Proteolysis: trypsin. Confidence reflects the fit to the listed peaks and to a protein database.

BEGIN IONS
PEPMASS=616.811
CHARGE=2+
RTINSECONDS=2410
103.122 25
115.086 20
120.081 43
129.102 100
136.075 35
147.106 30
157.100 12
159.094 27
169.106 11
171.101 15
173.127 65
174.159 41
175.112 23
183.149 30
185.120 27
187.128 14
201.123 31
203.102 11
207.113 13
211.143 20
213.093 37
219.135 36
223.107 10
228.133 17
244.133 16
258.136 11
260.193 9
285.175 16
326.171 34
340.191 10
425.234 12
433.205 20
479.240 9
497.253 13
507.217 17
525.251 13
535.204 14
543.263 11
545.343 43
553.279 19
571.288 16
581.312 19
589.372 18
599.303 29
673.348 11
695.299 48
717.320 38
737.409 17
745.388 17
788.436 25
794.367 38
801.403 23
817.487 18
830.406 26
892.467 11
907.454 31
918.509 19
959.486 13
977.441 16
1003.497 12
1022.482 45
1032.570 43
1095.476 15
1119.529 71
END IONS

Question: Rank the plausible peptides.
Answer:
1. IPDLVFDGNDK - 99%

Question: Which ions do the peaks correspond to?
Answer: y4 433.205 | y6 695.299 | y7 794.367 | y8 907.454 | y9 1022.482 | y10 1119.529 | b2 211.143 | b3 326.171 | y1-H2O 129.102 | y2-H2O 244.133 | a2 183.149 | imm. F 120.081

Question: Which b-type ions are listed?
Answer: b2 and b3.